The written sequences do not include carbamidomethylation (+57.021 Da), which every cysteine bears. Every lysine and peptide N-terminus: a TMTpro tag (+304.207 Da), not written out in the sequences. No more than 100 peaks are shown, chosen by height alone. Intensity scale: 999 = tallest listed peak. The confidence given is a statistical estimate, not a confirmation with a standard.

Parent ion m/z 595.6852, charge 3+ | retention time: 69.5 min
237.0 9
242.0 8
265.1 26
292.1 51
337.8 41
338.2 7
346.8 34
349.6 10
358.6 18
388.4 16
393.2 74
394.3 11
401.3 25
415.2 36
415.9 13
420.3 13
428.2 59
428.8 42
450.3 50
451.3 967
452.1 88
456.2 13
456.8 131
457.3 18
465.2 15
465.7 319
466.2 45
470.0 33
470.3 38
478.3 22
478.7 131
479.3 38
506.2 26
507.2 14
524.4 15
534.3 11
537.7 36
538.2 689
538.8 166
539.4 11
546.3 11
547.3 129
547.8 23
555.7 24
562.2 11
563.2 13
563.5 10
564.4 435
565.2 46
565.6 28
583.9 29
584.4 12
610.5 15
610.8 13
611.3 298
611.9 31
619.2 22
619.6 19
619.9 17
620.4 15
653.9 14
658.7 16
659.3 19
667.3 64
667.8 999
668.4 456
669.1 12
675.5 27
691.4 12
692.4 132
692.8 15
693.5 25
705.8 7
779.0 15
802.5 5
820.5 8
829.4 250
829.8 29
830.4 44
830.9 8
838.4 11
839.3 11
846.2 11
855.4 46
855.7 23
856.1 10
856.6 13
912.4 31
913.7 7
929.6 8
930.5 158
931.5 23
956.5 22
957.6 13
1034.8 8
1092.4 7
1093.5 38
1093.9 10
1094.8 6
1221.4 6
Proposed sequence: ADAGPITYQLK
Confidence: near certain
Chemical formula: C69[13C]14H135N15[15N]4O23 | Monoisotopic mass: 1784.0329 Da | Backbone bonds with an ion: 6 of 10 | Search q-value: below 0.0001 | Organism: Streptomyces formicae | Observed mass: 1784.034 Da
Peak identities: y1 at 451.3, y2 at 564.4, y3 at 692.4, y3++ at 346.8, y4 at 855.4, y4++ at 428.2, y5 at 956.5, y5++ at 478.7, y7++ at 583.9, b4 at 619.2, b6 at 829.4, b6++ at 415.2, b7 at 930.5, b7++ at 465.7, b8 at 1093.5, b9++ at 611.3, b10++ at 667.8, y3-NH3 at 675.5, b7-H2O at 912.4, b7-H2O++ at 456.8, b8-H2O++ at 538.2, b8++ or y2-NH3 at 547.3, y1 isotope at 452.1, y2 isotope at 565.2, b7 isotope at 931.5, y5 isotope at 957.6

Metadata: The sample was sourced from Streptomyces formicae. Sample conditions: material: whole-cell biomass; medium: SFM agar; time: 5 days growth. Protease for the digest: trypsin. MS instrument: Orbitrap Eclipse | fragmentation: CID. Fragment tolerance: 0.5 m/z.